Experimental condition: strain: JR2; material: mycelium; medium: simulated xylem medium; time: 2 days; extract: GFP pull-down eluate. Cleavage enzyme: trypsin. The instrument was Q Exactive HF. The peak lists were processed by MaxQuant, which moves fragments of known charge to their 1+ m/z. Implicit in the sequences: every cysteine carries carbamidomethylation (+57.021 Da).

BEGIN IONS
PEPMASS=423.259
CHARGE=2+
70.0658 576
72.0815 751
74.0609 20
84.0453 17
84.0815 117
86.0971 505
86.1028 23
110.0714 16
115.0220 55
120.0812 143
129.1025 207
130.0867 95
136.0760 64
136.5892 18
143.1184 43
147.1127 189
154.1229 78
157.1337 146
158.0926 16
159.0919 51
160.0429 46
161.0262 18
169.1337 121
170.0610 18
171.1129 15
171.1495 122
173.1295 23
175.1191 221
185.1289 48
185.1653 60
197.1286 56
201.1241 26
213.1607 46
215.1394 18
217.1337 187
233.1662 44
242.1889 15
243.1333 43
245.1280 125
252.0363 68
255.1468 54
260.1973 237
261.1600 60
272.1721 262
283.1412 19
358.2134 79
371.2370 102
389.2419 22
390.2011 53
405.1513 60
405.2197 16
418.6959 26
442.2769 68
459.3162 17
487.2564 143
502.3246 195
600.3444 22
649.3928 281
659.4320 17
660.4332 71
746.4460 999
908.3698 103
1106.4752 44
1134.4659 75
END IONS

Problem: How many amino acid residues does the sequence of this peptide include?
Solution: Residue count: 7.

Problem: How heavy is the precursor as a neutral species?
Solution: That works out to 844.503 Da: (m/z − 1.00728) × 2.

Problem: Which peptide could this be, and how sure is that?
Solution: VPFLELK
Probability: 0.99
Not ruled out: none

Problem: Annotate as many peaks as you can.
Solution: Imm-P 70.0658, Imm-V 72.0815, Imm-E-H2O 84.0453, Imm-K-NH3 84.0815, Imm-L/I 86.0971, Imm-F 120.0812, y1-H2O 129.1025, y1-NH3 130.0867, y1 147.1127, a2 169.1337, b2 197.1286, int LE-CO 215.1394, int PF-CO 217.1337, int FL-CO 233.1662, y2-H2O 242.1889, int LE 243.1333, int PF 245.1280, y2 260.1973, int FL 261.1600, int PFL 358.2134, y3 389.2419, int FLE 390.2011, int PFLE 487.2564, y4 502.3246, int PFLEL 600.3444, y5 649.3928, y6 746.4460

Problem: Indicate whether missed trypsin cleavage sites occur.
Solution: Count: 0.

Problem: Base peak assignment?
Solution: The ion y6 gives the peak at m/z 746.4460; it corresponds to the last 6 residues (PFLELK), charge 1+.

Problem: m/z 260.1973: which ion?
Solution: The peak at m/z 260.1973 is the ion y2, which here means the last 2 residues (LK), charge 1+.

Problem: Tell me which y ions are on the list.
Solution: y1, y2, y3, y4, y5 and y6.